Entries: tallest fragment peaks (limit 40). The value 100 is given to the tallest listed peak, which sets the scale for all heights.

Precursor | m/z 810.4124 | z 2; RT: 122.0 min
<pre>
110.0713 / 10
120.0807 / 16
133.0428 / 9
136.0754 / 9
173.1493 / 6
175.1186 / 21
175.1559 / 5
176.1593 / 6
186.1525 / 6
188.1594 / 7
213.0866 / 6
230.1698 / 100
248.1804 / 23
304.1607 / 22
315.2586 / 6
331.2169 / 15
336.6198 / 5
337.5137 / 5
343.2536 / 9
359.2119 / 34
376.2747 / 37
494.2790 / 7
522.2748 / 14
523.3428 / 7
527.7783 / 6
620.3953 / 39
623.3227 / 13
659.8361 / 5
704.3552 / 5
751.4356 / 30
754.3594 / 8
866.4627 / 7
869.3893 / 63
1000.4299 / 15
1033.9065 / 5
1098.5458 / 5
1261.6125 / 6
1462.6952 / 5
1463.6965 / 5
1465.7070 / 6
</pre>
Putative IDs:
1. [TMT6plex]-EYTMDMPFK[TMT6plex] (confidence 0.99)
PTMs: a TMT 6/10/11-plex tag on the N-terminus and a TMT 6/10/11-plex tag on K9
Formula: C68[13C]8H116N12[15N]2O20S2
Theoretical neutral mass: 1618.8141 Da
Precursor mass error: -2.4 ppm
Intensity explained: 70%
Backbone bonds with an ion: 8 of 8
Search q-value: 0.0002
From protein: Leukocyte elastase inhibitor (Serpinb9, O08797)
Residues: 178-186
Taxon: Mus musculus
Order not fixed by the main ion series: none
Fragment annotation: 376.2747: y1, 523.3428: y2, 620.3953: y3, 751.4356: y4, 866.4627: y5, 1098.5458: y7, 1261.6125: y8, 359.2119: b1, 522.2748: b2, 623.3227: b3, 754.3594: b4, 869.3893: b5, 1000.4299: b6, 331.2169: a1, 494.2790: a2, 120.0807: imm(F), 136.0754: imm(Y), 230.1698: cleaved tag

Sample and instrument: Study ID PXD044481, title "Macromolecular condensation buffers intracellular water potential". Source organism: Mus musculus. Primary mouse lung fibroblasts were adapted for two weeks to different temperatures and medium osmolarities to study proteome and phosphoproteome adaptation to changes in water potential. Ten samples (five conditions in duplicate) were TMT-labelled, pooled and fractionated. Recorded for this sample: material: primary lung fibroblasts; tmt channels: control, hypoosmotic, hyperosmotic, low temperature, high temperature (duplicates) mixed in one run. Proteins were proteolysed with trypsin. Fragment spectra were generated by HCD and measured on Q Exactive.